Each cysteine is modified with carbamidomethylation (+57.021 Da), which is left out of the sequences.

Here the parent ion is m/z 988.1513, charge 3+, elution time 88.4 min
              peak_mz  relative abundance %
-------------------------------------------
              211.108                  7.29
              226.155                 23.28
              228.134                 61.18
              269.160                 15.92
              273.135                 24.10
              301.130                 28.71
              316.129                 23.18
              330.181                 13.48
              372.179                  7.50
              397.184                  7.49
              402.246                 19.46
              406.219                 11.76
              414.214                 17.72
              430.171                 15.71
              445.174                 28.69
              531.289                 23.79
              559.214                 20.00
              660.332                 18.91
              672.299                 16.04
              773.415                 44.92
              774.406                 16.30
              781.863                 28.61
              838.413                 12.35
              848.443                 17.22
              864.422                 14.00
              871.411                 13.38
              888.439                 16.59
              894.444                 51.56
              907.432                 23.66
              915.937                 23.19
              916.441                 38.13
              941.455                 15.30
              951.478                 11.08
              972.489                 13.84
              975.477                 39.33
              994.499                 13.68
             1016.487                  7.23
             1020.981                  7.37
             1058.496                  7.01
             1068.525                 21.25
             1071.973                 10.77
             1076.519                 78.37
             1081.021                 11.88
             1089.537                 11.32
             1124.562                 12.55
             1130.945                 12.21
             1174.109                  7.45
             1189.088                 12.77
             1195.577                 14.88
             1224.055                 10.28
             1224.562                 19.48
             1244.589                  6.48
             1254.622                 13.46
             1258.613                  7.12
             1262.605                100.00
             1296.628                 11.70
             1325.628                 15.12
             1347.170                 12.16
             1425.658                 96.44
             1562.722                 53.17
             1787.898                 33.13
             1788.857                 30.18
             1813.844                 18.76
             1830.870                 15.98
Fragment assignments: 211.108 [b2-NH3], 228.134 [b2], 269.160 [int. PK(+43.01)], 273.135 [int. NW-CO], 301.130 [int. NW], 316.129 [int. WE], 372.179 [int. EEL], 397.184 [b3-NH3], 402.246 [y3], 406.219 [int. PK(+43.01)H], 414.214 [b3], 430.171 [int. NWE], 445.174 [int. WEE], 531.289 [y4], 559.214 [int. NWEE], 660.332 [y5], 672.299 [b5], 773.415 [y6], 781.863 [y12++], 871.411 [y7-NH3], 888.439 [y7], 907.432 [y14-NH3++], 915.937 [y14++], 916.441 [y14++ isotope], 972.489 [y15++], 975.477 [y8], 994.499 [b15++], 1058.496 [y9-H2O], 1076.519 [y9], 1081.021 [y17-NH3++], 1089.537 [y17++], 1244.589 [y10-H2O], 1262.605 [y10], 1425.658 [y11], 1562.722 [y12], 1813.844 [y14-NH3], 1830.870 [y14]
Possible identities:
1. INWEELFSLPK(+43.01)HYWTSDIEENIR [90%]
Monoisotopic mass: 2961.4297 Da | Error: +0.8 ppm | Backbone bonds with an ion: 16 of 22 | Protein match: phosphoenolpyruvate carboxykinase (GTP) (DPMN_174514, A0A9D4E6I1) | Protein positions: 593-615 | Observed mass: 2961.432 Da | Order not fixed by the main ion series: I1-N2, F7-S8, P10-K11, N21-R23

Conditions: Sample: Dreissena polymorpha. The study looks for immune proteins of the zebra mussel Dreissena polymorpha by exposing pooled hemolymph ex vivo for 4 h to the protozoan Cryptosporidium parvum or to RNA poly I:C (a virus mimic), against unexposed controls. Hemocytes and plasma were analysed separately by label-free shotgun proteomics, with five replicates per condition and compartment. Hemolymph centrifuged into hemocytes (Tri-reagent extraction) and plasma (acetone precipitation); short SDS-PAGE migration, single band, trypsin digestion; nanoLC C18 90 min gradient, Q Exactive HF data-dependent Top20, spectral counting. Peptides were produced with trypsin as the protease. The instrument used was Q Exactive HF.